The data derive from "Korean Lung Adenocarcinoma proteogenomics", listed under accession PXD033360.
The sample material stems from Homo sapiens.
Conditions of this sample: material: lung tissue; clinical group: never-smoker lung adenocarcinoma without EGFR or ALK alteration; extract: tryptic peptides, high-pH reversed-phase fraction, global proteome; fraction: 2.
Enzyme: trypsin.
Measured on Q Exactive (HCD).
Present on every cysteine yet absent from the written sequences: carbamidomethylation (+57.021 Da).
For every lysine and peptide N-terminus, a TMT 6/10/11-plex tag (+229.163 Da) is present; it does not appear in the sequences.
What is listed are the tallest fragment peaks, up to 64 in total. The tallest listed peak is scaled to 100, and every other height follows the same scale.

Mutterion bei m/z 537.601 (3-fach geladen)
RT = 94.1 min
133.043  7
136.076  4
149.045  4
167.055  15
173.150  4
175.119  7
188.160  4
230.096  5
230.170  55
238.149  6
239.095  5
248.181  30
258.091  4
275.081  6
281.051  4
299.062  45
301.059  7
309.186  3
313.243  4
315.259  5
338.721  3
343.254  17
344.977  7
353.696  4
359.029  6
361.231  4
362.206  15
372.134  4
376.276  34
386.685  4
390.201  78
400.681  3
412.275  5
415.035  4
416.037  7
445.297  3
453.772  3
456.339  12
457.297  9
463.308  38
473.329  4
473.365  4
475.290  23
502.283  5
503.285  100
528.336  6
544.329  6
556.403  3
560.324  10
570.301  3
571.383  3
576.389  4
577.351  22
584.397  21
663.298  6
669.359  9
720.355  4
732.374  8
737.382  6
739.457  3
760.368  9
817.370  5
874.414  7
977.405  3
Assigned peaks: 503.285 -> b2, 390.201 -> b1, 230.170 -> intact tag, 463.308 -> y2, 376.276 -> y1, 475.290 -> a2, 577.351 -> y3, 362.206 -> a1, 560.324 -> y3-NH3, 760.368 -> b4, 732.374 -> a4, 133.043 -> C(cam) immonium, 874.414 -> b5, 737.382 -> y4, 275.081 -> CN internal, 230.096 -> PC-CO internal, 372.134 -> PCN internal, 720.355 -> y4-NH3, 258.091 -> PC internal, 445.297 -> y2-H2O
Matches:
#1 CLPCNCNSK: almost certain, 99%
Molecular formula: C59[13C]8H113N17[15N]2O20S3
Monoisotopic mass: 1609.7780 Da
Bonds covered: 7 of 8
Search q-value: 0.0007
Protein: Laminin subunit gamma-2 (LAMC2, Q13753)
Location: 81-89
Precursor neutral mass: 1609.781 Da
Residues whose order the peaks leave open: P3-C4